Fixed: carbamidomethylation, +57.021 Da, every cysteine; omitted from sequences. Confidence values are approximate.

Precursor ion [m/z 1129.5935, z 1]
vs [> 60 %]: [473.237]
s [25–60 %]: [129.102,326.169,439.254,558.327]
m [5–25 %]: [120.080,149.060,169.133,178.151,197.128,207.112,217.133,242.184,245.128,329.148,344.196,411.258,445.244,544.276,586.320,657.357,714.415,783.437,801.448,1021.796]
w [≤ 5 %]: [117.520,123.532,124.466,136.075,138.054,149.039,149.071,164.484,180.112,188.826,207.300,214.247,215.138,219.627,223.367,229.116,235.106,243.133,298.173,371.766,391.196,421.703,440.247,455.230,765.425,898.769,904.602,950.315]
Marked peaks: y2 (329.15), y4 (544.28), y5 (657.36), b2 (245.13), b3 (344.20), b4 (473.24), b5 (586.32), b6 (714.42), b7 (801.45), b4-H2O (455.23), b7-H2O (783.44), a2 (217.13), a4 (445.24), a5 (558.33), PV-CO internal (169.13), PV internal (197.13), SF-CO internal (207.11), EI-CO internal (215.14), VE internal (229.12), SF internal (235.11), IK internal (242.18), EI internal (243.13), PVE internal (326.17), PVEI internal (439.25), immonium F (120.08), immonium Y (136.08)
Proposed sequence: FPVEIKSFY (99%)
PTMs: none | Calculated mass: 1128.5855 Da | Matched intensity: 79% | Bonds covered: 6 of 8 | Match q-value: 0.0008 | Protein: Asparagine--tRNA ligase, cytoplasmic (NARS1, O43776) | Neutral mass: 1128.586 Da | Residues the ladder does not order: F1-P2, F8-Y9

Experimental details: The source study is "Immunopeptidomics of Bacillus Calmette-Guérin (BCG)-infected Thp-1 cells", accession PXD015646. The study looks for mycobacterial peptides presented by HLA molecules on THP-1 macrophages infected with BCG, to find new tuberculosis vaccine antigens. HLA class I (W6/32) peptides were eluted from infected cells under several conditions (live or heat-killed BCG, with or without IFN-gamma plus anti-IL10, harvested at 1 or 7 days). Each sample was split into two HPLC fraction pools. Sample conditions: organism: Homo sapiens infected with Mycobacterium bovis BCG; strain: THP-1; material: macrophage-like cells (PMA-differentiated); treatment: infection with BCG-GFP; extract: HLA class I-bound peptides (W6/32 immunoprecipitation); fraction: pooled odd HPLC fractions. No protease was used to prepare these peptides. The instrument in this experiment was Orbitrap Fusion Lumos.